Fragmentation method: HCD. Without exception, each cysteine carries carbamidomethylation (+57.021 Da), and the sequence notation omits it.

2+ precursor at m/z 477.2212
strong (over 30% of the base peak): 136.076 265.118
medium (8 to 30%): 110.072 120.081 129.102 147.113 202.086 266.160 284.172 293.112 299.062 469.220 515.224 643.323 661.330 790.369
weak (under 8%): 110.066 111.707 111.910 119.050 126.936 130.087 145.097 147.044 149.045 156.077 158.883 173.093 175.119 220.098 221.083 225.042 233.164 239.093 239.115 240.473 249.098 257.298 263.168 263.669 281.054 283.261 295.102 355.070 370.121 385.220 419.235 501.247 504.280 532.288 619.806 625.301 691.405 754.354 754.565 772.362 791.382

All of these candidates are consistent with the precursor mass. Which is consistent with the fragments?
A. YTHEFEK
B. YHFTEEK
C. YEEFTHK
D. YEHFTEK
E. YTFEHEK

Candidate C. Match counts for b and y ions: 3 for A, 2 for B, 7 for C, 4 for D and 3 for E.

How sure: 0.99
Identified fragments: 136.076: imm(Y); 265.118: a2+; 661.330: y5+; 293.112: b2+; 643.323: y5-H2O+; 129.102: y1-H2O+; 110.072: imm(H); 284.172: y2+; 790.369: y6+; 266.160: y2-H2O+; 515.224: internal-EFTH; 147.113: y1+; 120.081: imm(F); 532.288: y4+; 239.115: internal-TH; 385.220: y3+; 130.087: y1-NH3+; 772.362: y6-H2O+